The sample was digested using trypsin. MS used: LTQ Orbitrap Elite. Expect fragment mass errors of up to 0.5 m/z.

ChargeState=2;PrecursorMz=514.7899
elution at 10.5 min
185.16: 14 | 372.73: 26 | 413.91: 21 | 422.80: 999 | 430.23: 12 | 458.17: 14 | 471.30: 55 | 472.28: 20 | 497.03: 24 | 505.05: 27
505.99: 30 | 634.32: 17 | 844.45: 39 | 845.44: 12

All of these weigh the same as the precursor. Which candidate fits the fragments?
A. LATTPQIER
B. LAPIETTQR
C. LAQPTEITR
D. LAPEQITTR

Choose B, LAPIETTQR. Matched fragment ions of the b and y series: 4 for A, 6 for B, 4 for C and 4 for D.

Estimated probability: 99%
Peak annotations: b2 = 185.16 | y7-H2O(2+) = 413.91 | y7(2+) = 422.80 | y4 = 505.05 | precursor-H2O(2+) = 505.99 | y7 = 844.45 | y7 isotope = 845.44